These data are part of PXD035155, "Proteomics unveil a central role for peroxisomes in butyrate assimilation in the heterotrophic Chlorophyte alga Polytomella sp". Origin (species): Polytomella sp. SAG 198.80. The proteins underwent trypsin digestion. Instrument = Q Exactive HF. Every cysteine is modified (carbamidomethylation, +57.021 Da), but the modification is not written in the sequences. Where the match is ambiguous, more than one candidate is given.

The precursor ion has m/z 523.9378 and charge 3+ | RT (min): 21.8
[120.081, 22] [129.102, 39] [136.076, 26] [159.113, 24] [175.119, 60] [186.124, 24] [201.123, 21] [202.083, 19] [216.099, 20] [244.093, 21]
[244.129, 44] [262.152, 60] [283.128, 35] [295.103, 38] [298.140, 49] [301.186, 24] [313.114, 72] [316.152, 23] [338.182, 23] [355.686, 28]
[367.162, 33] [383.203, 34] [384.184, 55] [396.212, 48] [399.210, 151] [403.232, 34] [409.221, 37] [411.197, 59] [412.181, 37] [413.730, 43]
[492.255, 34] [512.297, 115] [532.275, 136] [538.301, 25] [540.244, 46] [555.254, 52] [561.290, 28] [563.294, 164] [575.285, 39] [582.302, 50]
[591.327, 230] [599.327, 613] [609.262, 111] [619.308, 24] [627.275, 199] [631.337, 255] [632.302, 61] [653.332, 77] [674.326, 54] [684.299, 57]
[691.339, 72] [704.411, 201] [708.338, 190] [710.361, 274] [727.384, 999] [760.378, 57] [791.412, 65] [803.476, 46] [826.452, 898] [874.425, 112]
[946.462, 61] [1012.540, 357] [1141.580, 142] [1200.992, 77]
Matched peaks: 175.12 y1 +R | 262.15 y2 +S | 399.21 y3 +H | 512.30 y4 +L | 599.33 y5 +S | 727.38 y6 +Q | 826.45 y7 +V | 413.73 y7(2+) | 216.10 b2 +QS | 582.30 y5-NH3 | 710.36 y6-NH3 | 355.69 y6-NH3(2+) | 313.11 b3-NH3 | 411.20 b4-H2O | 412.18 b4-NH3 | 540.24 b5-H2O | 627.28 b6-H2O | 201.12 internal SL | 202.08 internal SN | 298.14 internal VES-H2O | 316.15 internal VES | 338.18 internal SLH
Assignment: QSNVESVVQSLHSR
Certainty: 99%
Modified residues: none
Theoretical neutral mass: 1568.7907 Da
Error: +0.6 ppm
Explained intensity: 54%
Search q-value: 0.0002
Protein match: Uncharacterized protein (PPAR00522_LOCUS4464, A0A7S0UTQ1)
Residues: 51-64
Measured neutral mass: 1568.792 Da
Residues the ladder does not order: Q1-S2, N3-V7